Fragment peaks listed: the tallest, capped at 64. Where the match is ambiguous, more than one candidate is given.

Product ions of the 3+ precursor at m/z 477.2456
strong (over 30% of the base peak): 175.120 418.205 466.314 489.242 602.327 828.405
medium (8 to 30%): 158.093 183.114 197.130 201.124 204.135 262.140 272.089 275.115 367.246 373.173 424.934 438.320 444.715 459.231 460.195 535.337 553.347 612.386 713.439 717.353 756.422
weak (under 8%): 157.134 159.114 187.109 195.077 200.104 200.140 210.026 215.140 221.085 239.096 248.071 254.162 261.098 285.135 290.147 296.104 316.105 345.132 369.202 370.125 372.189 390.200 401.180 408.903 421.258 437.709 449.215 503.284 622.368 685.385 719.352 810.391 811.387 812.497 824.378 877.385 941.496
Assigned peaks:
- 175.120: y1
- 290.147: y2
- 418.205: y3
- 489.242: y4
- 602.327: y5
- 717.353: y6
- 877.385: y7
- 254.162: b2
- 367.246: b3
- 466.314: b4
- 553.347: b5
- 828.405: b7
- 941.496: b8
- 158.093: y1-NH3
- 401.180: y3-NH3
- 535.337: b5-H2O
- 810.391: b7-H2O
- 438.320: a4
- 159.114: VS-CO internal
- 187.109: VS internal
- 200.104: AQ internal
- 248.071: SC[+57.0215] internal
Suggested sequence: RPLVSC[+57.0215]DLAQDR
Assignment confidence: 99%
Runners-up: -
Modifications: carbamidomethylation on C6
Elemental formula: C58H100N20O20S
Calculated mass: 1428.7143 Da
Explained intensity: 61%
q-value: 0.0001
Source protein: DOMON domain-containing protein (CHLRE_03g201300v5, A0A2K3DZF2)
Residues: 135-146
Species: Chlamydomonas reinhardtii
Observed mass: 1428.715 Da

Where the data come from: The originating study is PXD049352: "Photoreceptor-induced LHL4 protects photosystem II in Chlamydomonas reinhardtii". Sample organism: Chlamydomonas reinhardtii. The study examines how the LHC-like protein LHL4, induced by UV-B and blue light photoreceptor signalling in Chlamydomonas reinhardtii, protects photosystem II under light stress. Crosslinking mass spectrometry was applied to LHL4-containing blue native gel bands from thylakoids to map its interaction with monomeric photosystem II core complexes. The proteins were cleaved with trypsin. Instrument used: Orbitrap Exploris 480.